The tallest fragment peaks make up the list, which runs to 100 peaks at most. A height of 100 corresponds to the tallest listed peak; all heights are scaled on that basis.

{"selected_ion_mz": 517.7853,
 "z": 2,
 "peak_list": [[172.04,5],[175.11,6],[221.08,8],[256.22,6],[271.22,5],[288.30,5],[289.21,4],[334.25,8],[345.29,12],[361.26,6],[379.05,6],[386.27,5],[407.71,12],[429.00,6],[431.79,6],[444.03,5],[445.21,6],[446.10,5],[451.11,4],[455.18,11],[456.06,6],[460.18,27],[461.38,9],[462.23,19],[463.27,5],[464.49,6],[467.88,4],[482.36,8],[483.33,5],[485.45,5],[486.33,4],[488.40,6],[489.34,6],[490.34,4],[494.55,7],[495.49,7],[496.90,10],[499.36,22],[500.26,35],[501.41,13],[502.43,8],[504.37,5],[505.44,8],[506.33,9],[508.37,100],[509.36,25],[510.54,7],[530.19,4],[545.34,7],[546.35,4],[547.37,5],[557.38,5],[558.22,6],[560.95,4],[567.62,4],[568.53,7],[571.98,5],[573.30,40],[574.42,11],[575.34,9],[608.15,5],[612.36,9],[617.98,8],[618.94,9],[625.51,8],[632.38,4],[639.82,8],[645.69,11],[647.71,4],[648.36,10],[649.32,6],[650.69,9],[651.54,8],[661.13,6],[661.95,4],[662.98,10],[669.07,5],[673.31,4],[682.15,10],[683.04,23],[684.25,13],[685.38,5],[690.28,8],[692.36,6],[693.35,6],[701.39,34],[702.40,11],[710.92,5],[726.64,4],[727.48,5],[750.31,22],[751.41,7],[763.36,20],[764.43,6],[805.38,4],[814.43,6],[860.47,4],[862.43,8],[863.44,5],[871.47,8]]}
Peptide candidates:
1. YGLQLDGIR (99%)
Chemical formula: C46H75N13O14; Precursor error: +0.4 ppm; Matched intensity: 35%; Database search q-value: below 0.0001; From protein: Usherin (CGI_10020297, K1R309); Observed mass: 1033.556 Da
Explained peaks: y1 at 175.11 | b2 at 221.08 | y2-NH3 at 271.22 | b3 at 334.25 | y3 at 345.29 | y7 2+ at 407.71 | b4-NH3 at 445.21 | y4 at 460.18 | b4 at 462.23 | b4 M+1 at 463.27 | precursor-H2O 2+ at 508.37 | b5-H2O at 557.38 | y5 at 573.30 | y5 M+1 at 574.42 | b6-NH3 at 673.31 | b6 at 690.28 | y6 at 701.39 | y6 M+1 at 702.40 | y7 at 814.43 | b8 at 860.47 | y8 at 871.47

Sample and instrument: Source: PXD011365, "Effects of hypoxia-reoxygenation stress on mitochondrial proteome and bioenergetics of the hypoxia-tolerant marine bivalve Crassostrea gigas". Material from Magallana gigas was analysed. Experimental condition: material: gill mitochondria; extract: phosphoprotein-enriched mitochondrial proteins. Digestion enzyme: trypsin. Fragment m/z values are accurate only to about 0.5.